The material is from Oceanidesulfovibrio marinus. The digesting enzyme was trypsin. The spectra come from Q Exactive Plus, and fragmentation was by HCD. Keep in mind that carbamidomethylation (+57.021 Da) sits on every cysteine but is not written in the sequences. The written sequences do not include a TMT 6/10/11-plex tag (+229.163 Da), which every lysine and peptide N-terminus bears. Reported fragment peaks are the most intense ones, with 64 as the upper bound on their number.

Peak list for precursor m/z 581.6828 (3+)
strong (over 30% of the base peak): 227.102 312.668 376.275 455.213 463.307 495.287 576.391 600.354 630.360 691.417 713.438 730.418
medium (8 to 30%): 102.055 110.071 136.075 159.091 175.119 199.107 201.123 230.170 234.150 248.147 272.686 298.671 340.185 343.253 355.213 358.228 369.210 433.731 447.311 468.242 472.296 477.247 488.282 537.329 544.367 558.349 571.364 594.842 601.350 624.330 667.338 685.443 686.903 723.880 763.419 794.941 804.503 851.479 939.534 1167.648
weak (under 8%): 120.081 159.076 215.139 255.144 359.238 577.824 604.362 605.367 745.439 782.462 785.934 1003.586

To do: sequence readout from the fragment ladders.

Neutral mass 1742.027 Da (precursor m/z 581.6828, 3+).

y series (read from the C-terminus; start 19.018, water plus a proton):
y1 376.275: +357.257 = K(+229.16)
y2 463.307: +87.032 = S
y3 576.391: +113.084 = L/I
y4 691.417: +115.026 = D
y5 804.503: +113.086 = L/I
Final y -> MH+: 938.53 = an open gap

Reading from the N-terminal end, the b series starts at a proton (1.007):
b1 343.253: +342.246 = L/I with the terminal +229.16
b2 472.296: +129.043 = E
b3 600.354: +128.058 = Q
b4 713.438: +113.084 = L/I
b6 939.534: +226.096 = tentatively E + P, order unknown
b8 1167.648: +228.114 = tentatively D + L/I, or E + V, order unknown
Remaining mass between the last b ion and MH+ - H2O: 557.38 = an open gap

Result: LEQL{226.096}LDLSK, incomplete where a mass is shown. Any L could be I.

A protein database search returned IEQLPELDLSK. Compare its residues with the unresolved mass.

PE accounts for the 226.096 gap (calc. 226.095).
Total: 1742.023 Da calculated, 1742.027 Da from the precursor.

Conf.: 99%
Explained peaks: 376.275 is y1 | 463.307 is y2 | 576.391 is y3 | 691.417 is y4 | 804.503 is y5 | 343.253 is b1 | 472.296 is b2 | 600.354 is b3 | 713.438 is b4 | 939.534 is b6 | 1167.648 is b8 | 685.443 is a4 | 340.185 is internal LPE | 455.213 is internal PELD | 468.242 is internal EQLP | 102.055 is imm. E | 230.170 is cleaved tag